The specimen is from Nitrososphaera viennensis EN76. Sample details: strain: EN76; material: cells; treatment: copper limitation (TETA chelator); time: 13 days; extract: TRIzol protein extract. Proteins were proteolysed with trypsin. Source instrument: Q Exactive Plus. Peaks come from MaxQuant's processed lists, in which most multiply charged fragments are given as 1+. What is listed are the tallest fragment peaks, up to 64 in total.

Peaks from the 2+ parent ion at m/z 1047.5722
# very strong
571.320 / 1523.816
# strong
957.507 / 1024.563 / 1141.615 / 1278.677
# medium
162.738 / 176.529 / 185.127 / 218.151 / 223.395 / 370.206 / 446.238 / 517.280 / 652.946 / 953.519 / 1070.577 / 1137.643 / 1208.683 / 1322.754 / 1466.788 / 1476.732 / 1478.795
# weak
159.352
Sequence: FGGLAAVSLHALALSDPANAAK - 90%
Modifications: none | Formula: C94H152N26O28 | Calculated mass: 2093.1269 Da | Bonds covered: 10 of 21 | Precursor neutral mass: 2093.130 Da | Stretches of unproven order: F1-A5, S8-L9, L14-D16, P17-A20, A21-K22
Ion assignments: internal LA = 185.13; y2 = 218.15; b5 = 446.24; b6 = 517.28; y6 = 571.32; b10 = 953.52; y10 = 957.51; b11 = 1024.56; y11 = 1070.58; b12 = 1137.64; y12 = 1141.62; b13 = 1208.68; y13 = 1278.68; y15 = 1478.80; b16 = 1523.82